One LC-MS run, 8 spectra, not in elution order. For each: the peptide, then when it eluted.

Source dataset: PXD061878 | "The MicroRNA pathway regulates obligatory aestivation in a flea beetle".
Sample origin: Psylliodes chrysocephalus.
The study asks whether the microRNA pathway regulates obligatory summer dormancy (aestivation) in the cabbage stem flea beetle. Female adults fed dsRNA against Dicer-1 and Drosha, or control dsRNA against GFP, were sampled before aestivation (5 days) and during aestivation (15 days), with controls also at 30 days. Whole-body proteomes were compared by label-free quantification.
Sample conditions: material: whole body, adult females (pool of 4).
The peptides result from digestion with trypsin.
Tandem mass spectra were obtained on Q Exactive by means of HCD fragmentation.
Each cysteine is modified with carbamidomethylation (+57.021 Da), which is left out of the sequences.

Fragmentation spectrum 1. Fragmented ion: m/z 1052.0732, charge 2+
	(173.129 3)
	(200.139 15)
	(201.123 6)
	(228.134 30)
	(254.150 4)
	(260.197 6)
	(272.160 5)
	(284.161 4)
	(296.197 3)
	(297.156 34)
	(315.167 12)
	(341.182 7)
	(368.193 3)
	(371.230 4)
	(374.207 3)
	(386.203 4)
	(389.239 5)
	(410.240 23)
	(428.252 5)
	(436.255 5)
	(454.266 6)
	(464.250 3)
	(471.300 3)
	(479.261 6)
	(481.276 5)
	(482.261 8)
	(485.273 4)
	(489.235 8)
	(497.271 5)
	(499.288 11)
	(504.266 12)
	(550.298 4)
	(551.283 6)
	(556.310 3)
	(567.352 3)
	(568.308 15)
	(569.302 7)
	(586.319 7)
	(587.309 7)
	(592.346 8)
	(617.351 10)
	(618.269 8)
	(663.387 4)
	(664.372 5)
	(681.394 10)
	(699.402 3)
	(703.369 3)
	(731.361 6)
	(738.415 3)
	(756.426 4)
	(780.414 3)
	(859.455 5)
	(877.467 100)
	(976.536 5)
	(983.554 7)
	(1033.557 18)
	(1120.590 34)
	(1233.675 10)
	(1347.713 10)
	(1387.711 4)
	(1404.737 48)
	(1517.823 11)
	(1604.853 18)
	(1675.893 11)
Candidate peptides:
#1 NLSLASIGNLSGVPYLDELK [99%]
Matched peaks: 260.197 -> y2, 389.239 -> y3, 504.266 -> y4, 617.351 -> y5, 780.414 -> y6, 877.467 -> y7, 976.536 -> y8, 1033.557 -> y9, 1120.590 -> y10, 1233.675 -> y11, 1347.713 -> y12, 1404.737 -> y13, 1517.823 -> y14, 1604.853 -> y15, 1675.893 -> y16, 228.134 -> b2, 315.167 -> b3, 428.252 -> b4, 499.288 -> b5, 586.319 -> b6, 699.402 -> b7, 756.426 -> b8, 983.554 -> b10, 371.230 -> y3-H2O, 859.455 -> y7-H2O, 1387.711 -> y13-NH3, 297.156 -> b3-H2O, 410.240 -> b4-H2O, 481.276 -> b5-H2O, 482.261 -> b5-NH3, 568.308 -> b6-H2O, 681.394 -> b7-H2O, 738.415 -> b8-H2O, 200.139 -> a2, 173.129 -> internal-LS-CO, 201.123 -> internal-LS, 254.150 -> internal-GVP, 272.160 -> internal-SLA, 341.182 -> internal-SGVP, 374.207 -> internal-PYL, 489.235 -> internal-PYLD, 731.361 -> internal-PYLDEL
Elution time: 80.1 minutes

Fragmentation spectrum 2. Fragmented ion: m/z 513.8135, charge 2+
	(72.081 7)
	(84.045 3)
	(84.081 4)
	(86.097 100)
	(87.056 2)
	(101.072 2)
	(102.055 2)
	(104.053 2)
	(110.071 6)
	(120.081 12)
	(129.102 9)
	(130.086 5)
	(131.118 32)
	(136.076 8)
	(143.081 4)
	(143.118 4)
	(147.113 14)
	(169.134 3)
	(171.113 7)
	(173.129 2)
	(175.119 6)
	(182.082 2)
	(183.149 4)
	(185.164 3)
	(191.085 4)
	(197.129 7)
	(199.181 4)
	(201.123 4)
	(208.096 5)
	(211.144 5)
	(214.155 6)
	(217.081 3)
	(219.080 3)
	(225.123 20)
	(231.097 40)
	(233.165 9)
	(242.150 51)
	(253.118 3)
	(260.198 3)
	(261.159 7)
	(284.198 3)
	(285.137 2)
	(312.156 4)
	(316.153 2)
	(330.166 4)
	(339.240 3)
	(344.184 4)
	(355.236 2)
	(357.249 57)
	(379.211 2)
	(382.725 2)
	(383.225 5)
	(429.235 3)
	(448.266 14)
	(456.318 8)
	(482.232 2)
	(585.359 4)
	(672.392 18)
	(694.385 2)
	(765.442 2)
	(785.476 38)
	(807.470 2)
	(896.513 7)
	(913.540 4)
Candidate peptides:
#1 LQLSEVPLK [99%]
Matched peaks: 147.113 -> y1, 260.198 -> y2, 357.249 -> y3, 456.318 -> y4, 585.359 -> y5, 672.392 -> y6, 785.476 -> y7, 913.540 -> y8, 242.150 -> b2, 355.236 -> b3, 129.102 -> y1-H2O, 130.086 -> y1-NH3, 339.240 -> y3-H2O, 896.513 -> y8-NH3, 448.266 -> y8-H2O++, 225.123 -> b2-NH3, 214.155 -> a2, 169.134 -> internal-VP-CO, 173.129 -> internal-LS-CO, 183.149 -> internal-PL-CO, 197.129 -> internal-VP, 201.123 -> internal-LS, 211.144 -> internal-PL, 217.081 -> internal-SE, 312.156 -> internal-LSE-H2O, 316.153 -> internal-SEV, 330.166 -> internal-LSE, 429.235 -> internal-LSEV, 72.081 -> imm V, 84.045 -> imm E-H2O, 84.081 -> imm K-NH3, 86.097 -> imm L/I, 101.072 -> imm Q, 102.055 -> imm E
Elution time: 38.7 minutes

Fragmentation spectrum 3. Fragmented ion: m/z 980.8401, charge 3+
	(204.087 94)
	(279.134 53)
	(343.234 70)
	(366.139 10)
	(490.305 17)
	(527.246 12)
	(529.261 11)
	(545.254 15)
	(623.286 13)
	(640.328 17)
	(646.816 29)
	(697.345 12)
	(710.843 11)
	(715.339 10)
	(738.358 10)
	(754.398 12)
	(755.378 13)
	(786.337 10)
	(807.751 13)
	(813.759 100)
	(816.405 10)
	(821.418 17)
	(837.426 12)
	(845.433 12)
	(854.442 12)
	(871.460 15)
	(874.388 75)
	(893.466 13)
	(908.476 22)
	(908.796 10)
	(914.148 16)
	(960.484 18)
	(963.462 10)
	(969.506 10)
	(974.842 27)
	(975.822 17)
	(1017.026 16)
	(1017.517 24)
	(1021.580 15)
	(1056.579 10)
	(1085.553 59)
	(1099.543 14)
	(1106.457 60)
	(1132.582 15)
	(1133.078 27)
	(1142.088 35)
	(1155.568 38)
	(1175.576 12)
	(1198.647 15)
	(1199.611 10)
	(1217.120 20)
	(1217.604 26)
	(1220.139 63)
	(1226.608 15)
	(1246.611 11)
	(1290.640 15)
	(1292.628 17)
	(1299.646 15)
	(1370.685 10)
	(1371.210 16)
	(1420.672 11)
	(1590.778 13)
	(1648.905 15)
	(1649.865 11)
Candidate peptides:
#1 SIENTLLHLTEVGLGAHGENTYTFPVK [99%]
Matched peaks: 343.234 -> y3, 490.305 -> y4, 969.506 -> y8, 1155.568 -> y10, 1292.628 -> y11, 646.816 -> y11++, 1420.672 -> y13, 710.843 -> y13++, 1590.778 -> y15, 845.433 -> y16++, 960.484 -> y18++, 1017.026 -> y19++, 1085.553 -> y20++, 1142.088 -> y21++, 1198.647 -> y22++, 1370.685 -> y25++, 545.254 -> b5, 908.476 -> b8, 1021.580 -> b9, 1648.905 -> b16, 893.466 -> b17++, 1175.576 -> b22++, 1299.646 -> b24++, 1133.078 -> y21-H2O++, 527.246 -> b5-H2O, 640.328 -> b6-H2O, 754.398 -> b7-NH3, 1217.120 -> b23-H2O++, 1217.604 -> b23-NH3++, 1290.640 -> b24-H2O++, 974.842 -> precursor-H2O+++
Elution time: 70.7 minutes

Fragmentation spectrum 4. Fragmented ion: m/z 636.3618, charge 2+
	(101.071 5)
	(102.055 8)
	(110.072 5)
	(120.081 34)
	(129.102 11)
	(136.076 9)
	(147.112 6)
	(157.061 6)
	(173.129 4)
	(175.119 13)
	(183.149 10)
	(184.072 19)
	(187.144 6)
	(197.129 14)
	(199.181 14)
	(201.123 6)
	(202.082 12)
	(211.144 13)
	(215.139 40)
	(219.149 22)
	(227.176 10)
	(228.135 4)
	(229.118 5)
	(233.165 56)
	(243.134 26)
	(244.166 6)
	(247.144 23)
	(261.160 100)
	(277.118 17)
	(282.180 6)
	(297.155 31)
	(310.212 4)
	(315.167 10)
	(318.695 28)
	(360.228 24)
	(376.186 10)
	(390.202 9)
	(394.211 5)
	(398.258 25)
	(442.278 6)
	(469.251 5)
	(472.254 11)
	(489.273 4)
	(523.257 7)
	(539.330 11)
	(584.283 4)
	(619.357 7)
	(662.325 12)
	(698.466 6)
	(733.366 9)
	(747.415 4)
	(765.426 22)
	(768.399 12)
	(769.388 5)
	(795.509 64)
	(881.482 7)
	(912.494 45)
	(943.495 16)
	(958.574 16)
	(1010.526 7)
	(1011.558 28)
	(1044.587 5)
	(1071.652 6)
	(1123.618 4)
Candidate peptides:
#1 IFVFEPPPGIR [99%]
Matched peaks: 175.119 -> y1, 442.278 -> y4, 539.330 -> y5, 318.695 -> y6++, 765.426 -> y7, 912.494 -> y8, 1011.558 -> y9, 261.160 -> b2, 360.228 -> b3, 619.357 -> y6-NH3, 747.415 -> y7-H2O, 233.165 -> a2, 376.186 -> internal-VFE, 394.211 -> internal-FVF, 523.257 -> internal-FVFE, 102.055 -> imm E, 120.081 -> imm F
Elution time: 61.4 minutes

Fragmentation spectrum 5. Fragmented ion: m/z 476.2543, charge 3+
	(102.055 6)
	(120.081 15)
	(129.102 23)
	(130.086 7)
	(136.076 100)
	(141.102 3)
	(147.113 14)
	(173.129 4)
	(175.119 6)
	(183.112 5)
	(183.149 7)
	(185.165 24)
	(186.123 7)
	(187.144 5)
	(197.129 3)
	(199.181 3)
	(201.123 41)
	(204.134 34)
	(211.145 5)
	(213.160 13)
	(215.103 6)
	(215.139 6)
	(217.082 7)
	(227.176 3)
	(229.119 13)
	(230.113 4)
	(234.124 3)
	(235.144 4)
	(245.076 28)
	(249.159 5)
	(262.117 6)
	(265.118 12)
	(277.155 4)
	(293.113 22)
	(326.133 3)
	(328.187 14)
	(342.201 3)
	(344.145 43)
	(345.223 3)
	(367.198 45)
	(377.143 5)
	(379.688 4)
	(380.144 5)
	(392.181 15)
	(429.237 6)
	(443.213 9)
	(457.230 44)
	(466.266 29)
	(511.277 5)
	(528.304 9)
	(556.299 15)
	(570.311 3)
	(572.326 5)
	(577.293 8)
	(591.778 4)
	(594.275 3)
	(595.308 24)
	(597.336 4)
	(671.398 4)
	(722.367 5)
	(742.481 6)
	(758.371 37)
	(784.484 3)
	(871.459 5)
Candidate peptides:
#1 LVDEVIYEVYGK [99%]
Matched peaks: 147.113 -> y1, 204.134 -> y2, 367.198 -> y3, 466.266 -> y4, 595.308 -> y5, 758.371 -> y6, 379.688 -> y6++, 871.459 -> y7, 213.160 -> b2, 328.187 -> b3, 457.230 -> b4, 556.299 -> b5, 129.102 -> y1-H2O, 130.086 -> y1-NH3, 186.123 -> y2-H2O, 577.293 -> y5-H2O, 185.165 -> a2, 429.237 -> a4, 528.304 -> a5, 201.123 -> internal-EV-CO, 215.103 -> internal-VD, 217.082 -> internal-DE-CO, 229.119 -> internal-EV, 245.076 -> internal-DE, 249.159 -> internal-IY-CO, 265.118 -> internal-YE-CO, 277.155 -> internal-IY, 293.113 -> internal-YE, 326.133 -> internal-VDE-H2O, 342.201 -> internal-EVI, 344.145 -> internal-VDE, 392.181 -> internal-YEV, 443.213 -> internal-VDEV, 102.055 -> imm E, 136.076 -> imm Y
Elution time: 58.4 minutes

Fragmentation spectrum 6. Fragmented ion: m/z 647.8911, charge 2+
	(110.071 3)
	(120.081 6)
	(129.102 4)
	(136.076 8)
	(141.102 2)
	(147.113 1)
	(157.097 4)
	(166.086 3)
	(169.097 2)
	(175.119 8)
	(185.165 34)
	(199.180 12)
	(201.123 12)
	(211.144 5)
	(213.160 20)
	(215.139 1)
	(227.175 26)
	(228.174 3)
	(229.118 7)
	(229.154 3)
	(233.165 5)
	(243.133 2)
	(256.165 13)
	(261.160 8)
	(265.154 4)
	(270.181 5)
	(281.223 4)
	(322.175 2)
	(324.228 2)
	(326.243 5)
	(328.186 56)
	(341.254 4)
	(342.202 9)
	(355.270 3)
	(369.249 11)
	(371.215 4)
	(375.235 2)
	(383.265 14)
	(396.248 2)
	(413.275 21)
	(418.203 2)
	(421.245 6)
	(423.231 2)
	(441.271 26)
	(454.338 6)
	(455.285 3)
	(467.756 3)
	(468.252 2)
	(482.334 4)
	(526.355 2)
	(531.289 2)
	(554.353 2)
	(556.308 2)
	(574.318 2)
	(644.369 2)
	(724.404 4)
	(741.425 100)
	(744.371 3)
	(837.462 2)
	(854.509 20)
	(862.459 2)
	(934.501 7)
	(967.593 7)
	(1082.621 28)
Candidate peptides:
#1 LVDIIPLLNER [99%]
Matched peaks: 175.119 -> y1, 418.203 -> y3, 531.289 -> y4, 644.369 -> y5, 741.425 -> y6, 371.215 -> y6++, 854.509 -> y7, 967.593 -> y8, 1082.621 -> y9, 213.160 -> b2, 328.186 -> b3, 441.271 -> b4, 554.353 -> b5, 724.404 -> y6-NH3, 185.165 -> a2, 413.275 -> a4, 199.180 -> internal-II-CO, 201.123 -> internal-DI-CO, 211.144 -> internal-IP, 227.175 -> internal-II, 229.118 -> internal-DI, 324.228 -> internal-IIP, 342.202 -> internal-DII
Elution time: 71.6 minutes

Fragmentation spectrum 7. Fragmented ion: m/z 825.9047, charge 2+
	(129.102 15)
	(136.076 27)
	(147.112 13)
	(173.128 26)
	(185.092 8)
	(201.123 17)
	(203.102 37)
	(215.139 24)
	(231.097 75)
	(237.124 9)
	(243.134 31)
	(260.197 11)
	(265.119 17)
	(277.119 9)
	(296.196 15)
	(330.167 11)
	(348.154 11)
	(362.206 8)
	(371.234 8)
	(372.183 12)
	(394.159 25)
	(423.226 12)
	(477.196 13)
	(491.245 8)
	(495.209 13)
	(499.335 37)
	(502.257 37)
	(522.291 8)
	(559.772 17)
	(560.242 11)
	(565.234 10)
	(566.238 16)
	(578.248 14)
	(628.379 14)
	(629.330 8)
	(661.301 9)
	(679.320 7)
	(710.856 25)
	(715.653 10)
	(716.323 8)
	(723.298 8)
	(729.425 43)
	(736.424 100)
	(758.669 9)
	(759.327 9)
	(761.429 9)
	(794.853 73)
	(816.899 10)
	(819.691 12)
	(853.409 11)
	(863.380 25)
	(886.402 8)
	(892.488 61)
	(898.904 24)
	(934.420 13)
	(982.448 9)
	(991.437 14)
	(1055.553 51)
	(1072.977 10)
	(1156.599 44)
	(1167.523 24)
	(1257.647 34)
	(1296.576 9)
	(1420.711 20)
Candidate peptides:
#1 TEYTTYYTEPVRK [99%]
Matched peaks: 147.112 -> y1, 499.335 -> y4, 628.379 -> y5, 729.425 -> y6, 892.488 -> y7, 1055.553 -> y8, 1156.599 -> y9, 1257.647 -> y10, 629.330 -> y10++, 1420.711 -> y11, 710.856 -> y11++, 231.097 -> b2, 394.159 -> b3, 495.209 -> b4, 129.102 -> y1-H2O, 477.196 -> b4-H2O, 578.248 -> b5-H2O, 203.102 -> a2, 816.899 -> precursor-H2O++, 237.124 -> internal-YT-CO, 265.119 -> internal-YT, 136.076 -> imm Y
Elution time: 23.2 minutes

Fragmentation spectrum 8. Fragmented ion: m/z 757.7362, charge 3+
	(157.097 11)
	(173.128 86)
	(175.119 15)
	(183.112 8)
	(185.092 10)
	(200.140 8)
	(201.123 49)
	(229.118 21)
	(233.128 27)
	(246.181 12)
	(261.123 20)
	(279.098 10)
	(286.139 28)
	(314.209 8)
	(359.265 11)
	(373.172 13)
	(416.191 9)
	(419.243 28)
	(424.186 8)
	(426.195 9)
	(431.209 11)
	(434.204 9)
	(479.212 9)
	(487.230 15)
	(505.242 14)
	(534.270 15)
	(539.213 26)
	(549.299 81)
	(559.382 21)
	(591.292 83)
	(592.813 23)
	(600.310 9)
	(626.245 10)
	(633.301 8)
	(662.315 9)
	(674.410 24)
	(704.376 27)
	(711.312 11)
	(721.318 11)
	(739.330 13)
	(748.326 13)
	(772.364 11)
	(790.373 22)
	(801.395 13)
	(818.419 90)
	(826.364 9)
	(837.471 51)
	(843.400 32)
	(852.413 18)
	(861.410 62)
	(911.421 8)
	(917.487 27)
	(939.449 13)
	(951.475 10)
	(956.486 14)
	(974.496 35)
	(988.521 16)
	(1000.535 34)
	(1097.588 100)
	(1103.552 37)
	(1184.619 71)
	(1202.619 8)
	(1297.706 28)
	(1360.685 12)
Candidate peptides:
#1 LDGASAFAGAIISPYYDSLLVK [99%]
Matched peaks: 246.181 -> y2, 359.265 -> y3, 559.382 -> y5, 674.410 -> y6, 837.471 -> y7, 419.243 -> y7++, 1000.535 -> y8, 1097.588 -> y9, 549.299 -> y9++, 1184.619 -> y10, 592.813 -> y10++, 1297.706 -> y11, 229.118 -> b2, 286.139 -> b3, 662.315 -> b7, 790.373 -> b9, 861.410 -> b10, 974.496 -> b11, 426.195 -> b5-H2O, 772.364 -> b9-H2O, 843.400 -> b10-H2O, 956.486 -> b11-H2O, 201.123 -> a2, 157.097 -> internal-SP-CO, 185.092 -> internal-SP, 233.128 -> internal-PY-CO, 261.123 -> internal-PY, 279.098 -> internal-YD, 314.209 -> internal-IIS, 424.186 -> internal-PYY, 479.212 -> internal-YDSL, 539.213 -> internal-PYYD, 626.245 -> internal-PYYDS, 739.330 -> internal-PYYDSL
Elution time: 82.6 minutes